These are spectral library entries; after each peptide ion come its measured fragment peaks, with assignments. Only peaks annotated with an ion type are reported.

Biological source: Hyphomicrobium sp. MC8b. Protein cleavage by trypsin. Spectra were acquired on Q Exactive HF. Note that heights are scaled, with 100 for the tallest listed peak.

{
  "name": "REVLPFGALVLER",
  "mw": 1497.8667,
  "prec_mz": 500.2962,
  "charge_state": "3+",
  "ions": [[904.52, 12, "y8"], [870.48, 24, "b8"], [842.49, 29, "a8"], [799.45, 38, "b7"], [757.46, 29, "y7"], [700.44, 9, "y6"], [682.43, 19, "y6-H2O"], [629.40, 28, "y5"], [516.31, 49, "y4"], [498.30, 100, "b4"], [470.31, 35, "a4"], [417.24, 43, "y3"], [400.22, 13, "y3-NH3"], [385.22, 21, "b3"], [357.22, 12, "a3"], [304.16, 15, "y2"], [302.15, 5, "PFG internal"], [298.18, 12, "b5++"], [287.14, 8, "y2-NH3"], [286.15, 11, "b2"], [269.12, 9, "b2-NH3"], [245.13, 10, "PF internal"], [242.15, 10, "GAL internal"], [229.12, 9, "EV internal"], [217.13, 14, "PF-CO internal"], [213.16, 8, "VL internal"], [211.14, 7, "LP internal"], [201.12, 37, "EV-CO internal"], [185.16, 19, "VL-CO internal"], [183.15, 22, "LP-CO internal"], [175.12, 67, "y1"], [158.09, 14, "y1-NH3"], [157.11, 5, "y1-H2O"], [120.08, 24, "imm(F)"], [112.09, 8, "imm(R-NH3)"]]
}
Probability: 0.99

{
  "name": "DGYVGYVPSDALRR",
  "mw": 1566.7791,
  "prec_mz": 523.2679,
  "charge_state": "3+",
  "ions": [[814.45, 8, "y7"], [797.43, 8, "y7-NH3"], [796.44, 4, "y7-H2O"], [616.84, 4, "y11++"], [613.34, 1, "y5-NH3"], [567.31, 10, "y10++"], [515.34, 3, "y4"], [498.32, 1, "y4-NH3"], [457.26, 5, "y8++"], [407.73, 18, "y7++"], [399.22, 4, "y7-NH3++"], [371.16, 1, "PSDA internal"], [336.12, 6, "b3"], [320.16, 7, "GYV internal"], [300.12, 1, "PSD internal"], [258.17, 7, "y4++"], [221.09, 12, "GY internal"], [193.10, 12, "GY-CO internal"], [175.12, 23, "y1"], [173.06, 2, "b2"], [158.09, 3, "y1-NH3"], [157.10, 1, "VG internal"], [136.08, 100, "imm(Y)"], [129.10, 10, "VG-CO internal"], [112.09, 3, "imm(R-NH3)"]]
}
Probability: 0.99

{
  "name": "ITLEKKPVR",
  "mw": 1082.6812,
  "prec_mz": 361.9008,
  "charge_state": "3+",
  "ions": [[756.47, 16, "y6"], [738.46, 1, "y6-H2O"], [627.43, 15, "y5"], [499.34, 12, "y4"], [485.81, 1, "y8++"], [482.31, 1, "y4-NH3"], [371.24, 28, "y3"], [369.74, 3, "y6-H2O++"], [354.21, 4, "y3-NH3"], [314.22, 3, "y5++"], [274.19, 1, "y2"], [257.20, 1, "KK internal"], [215.14, 13, "b2"], [197.13, 5, "b2-H2O"], [187.14, 39, "a2"], [186.12, 1, "y3++"], [175.12, 20, "y1"], [158.09, 1, "y1-NH3"], [157.11, 1, "y1-H2O"], [112.09, 3, "imm(R-NH3)"], [102.06, 1, "imm(E)"], [86.10, 100, "imm(L/I)"], [84.08, 12, "imm(K-NH3)"], [84.05, 4, "imm(E-H2O)"]]
}
Probability: 0.99

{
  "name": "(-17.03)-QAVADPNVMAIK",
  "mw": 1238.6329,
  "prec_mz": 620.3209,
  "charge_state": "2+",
  "ions": [[887.46, 7, "y8"], [772.44, 53, "y7"], [513.25, 24, "PNVMA internal"], [468.21, 6, "b5"], [462.27, 17, "y4"], [386.72, 8, "y7++"], [353.18, 7, "b4"], [331.23, 9, "y3"], [311.17, 43, "PNV internal"], [286.14, 15, "VAD internal"], [282.14, 51, "b3"], [254.15, 34, "a3"], [183.08, 6, "b2"], [155.08, 6, "a2"], [147.11, 26, "y1"], [130.09, 11, "y1-NH3"], [129.10, 41, "y1-H2O"], [104.05, 19, "imm(M)"], [101.07, 8, "imm(Q)"], [86.10, 100, "imm(L/I)"]]
}
Probability: 0.90